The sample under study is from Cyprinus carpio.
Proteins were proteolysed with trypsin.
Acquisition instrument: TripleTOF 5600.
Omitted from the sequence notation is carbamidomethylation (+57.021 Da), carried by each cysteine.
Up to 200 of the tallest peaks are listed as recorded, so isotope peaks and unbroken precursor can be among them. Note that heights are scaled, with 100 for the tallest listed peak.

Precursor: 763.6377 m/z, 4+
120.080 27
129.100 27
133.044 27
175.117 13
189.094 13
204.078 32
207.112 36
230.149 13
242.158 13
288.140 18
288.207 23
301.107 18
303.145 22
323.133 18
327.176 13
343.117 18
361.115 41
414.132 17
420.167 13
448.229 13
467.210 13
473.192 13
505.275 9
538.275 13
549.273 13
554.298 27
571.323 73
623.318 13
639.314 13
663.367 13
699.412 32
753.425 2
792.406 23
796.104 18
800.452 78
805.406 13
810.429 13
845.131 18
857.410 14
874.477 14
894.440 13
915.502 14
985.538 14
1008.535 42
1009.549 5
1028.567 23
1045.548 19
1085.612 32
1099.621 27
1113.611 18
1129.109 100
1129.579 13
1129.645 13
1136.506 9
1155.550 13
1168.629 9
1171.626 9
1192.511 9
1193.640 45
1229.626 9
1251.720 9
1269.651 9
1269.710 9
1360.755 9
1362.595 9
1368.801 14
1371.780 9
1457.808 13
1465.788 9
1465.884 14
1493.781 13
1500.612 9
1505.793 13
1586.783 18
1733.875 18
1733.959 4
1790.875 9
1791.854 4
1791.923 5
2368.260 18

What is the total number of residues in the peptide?
Length: 28 residues.

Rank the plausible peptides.
EACASFESGSIQYRPVGIALDTKGPEIR - 99%

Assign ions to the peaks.
imm F (120.080) | imm C(cam) (133.044) | y1 (175.117) | internal TK (230.149) | y2 (288.207) | b3 (361.115) | internal QYR (448.229) | y5-NH3 (554.298) | y5 (571.323) | y6 (699.412) | y22(3+) (796.104) | y7 (800.452) | y23(3+) (845.131) | y8 (915.502) | y9 (1028.567) | y20(2+) (1085.612) | y10 (1099.621) | y21(2+) (1129.109) | y22(2+) (1193.640) | y12-H2O (1251.720) | y12 (1269.710) | y13 (1368.801) | y22-H2O (2368.260)